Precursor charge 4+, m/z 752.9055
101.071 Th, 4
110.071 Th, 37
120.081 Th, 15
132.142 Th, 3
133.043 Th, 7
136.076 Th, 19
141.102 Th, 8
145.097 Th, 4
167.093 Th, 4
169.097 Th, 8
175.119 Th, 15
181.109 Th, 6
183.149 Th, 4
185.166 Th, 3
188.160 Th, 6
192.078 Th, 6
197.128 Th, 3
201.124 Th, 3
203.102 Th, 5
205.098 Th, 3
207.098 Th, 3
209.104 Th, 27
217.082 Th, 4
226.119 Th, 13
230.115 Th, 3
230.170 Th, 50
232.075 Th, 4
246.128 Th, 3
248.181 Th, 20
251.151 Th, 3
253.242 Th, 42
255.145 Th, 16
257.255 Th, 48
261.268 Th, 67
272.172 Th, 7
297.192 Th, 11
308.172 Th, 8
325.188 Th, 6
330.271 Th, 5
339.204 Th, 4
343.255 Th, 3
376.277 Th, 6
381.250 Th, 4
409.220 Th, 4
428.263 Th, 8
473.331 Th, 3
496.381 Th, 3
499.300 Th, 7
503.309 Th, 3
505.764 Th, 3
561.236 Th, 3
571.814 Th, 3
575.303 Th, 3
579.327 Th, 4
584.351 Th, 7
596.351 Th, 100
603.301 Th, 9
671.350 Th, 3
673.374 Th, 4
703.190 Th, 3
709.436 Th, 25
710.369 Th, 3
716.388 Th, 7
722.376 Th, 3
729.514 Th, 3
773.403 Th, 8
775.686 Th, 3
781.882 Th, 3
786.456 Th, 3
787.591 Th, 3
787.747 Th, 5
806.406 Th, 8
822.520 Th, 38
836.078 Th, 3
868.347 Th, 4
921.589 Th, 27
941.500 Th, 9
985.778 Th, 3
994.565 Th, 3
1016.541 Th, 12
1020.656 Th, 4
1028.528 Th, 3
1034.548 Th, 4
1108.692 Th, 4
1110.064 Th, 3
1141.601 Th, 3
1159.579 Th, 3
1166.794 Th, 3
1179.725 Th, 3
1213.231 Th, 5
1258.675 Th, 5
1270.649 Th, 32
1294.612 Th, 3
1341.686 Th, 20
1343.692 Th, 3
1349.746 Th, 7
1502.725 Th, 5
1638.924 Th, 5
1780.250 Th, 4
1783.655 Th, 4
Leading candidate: AHVTGHLGPASLEAC[Carbamidomethyl]LTDASVVLIPAGVPR
Confidence: 99%
Modifications: carbamidomethylation on C15
Molecular formula: C132H218N38O40S
Error: +0.5 ppm
Explained intensity: 50%
Precursor neutral mass: 3007.593 Da
Matched peaks:
110.071 → imm H
133.043 → imm C(cam)
141.102 → int(PA-CO)
169.097 → int(PA)
175.119 → y1
181.109 → a2
197.128 → int(VP)
201.124 → int(VT)
209.104 → b2
217.082 → int(TD)
226.119 → int(GPA)
232.075 → int(AC[Carbamidomethyl])
251.151 → int(HL)
255.145 → y2-NH3
272.172 → y2
308.172 → b3
325.188 → int(PAGV)
339.204 → int(LGPA)
409.220 → b4
428.263 → y4
499.300 → y5
505.764 → b11-H2O(2+)
575.303 → a6
579.327 → y6-NH3
596.351 → y6
603.301 → b6
671.350 → b14(2+)
709.436 → y7
716.388 → b7
773.403 → b8
822.520 → y8
921.589 → y9
941.500 → b10
1020.656 → y10
1028.528 → b11
1270.649 → b13
1341.686 → b14

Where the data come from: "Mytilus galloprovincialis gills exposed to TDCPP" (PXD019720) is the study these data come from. The sample under study is from Mytilus galloprovincialis. Recorded for this sample: run type: fraction series; material: gills; mixed conditions: control, solvent control (acetone) and TDCPP 10 µg/L at 7 and 28 days; extract: high pH reversed-phase peptide fraction; fraction: fraction 8. Cleavage enzyme: trypsin. Measured on LTQ Orbitrap Elite.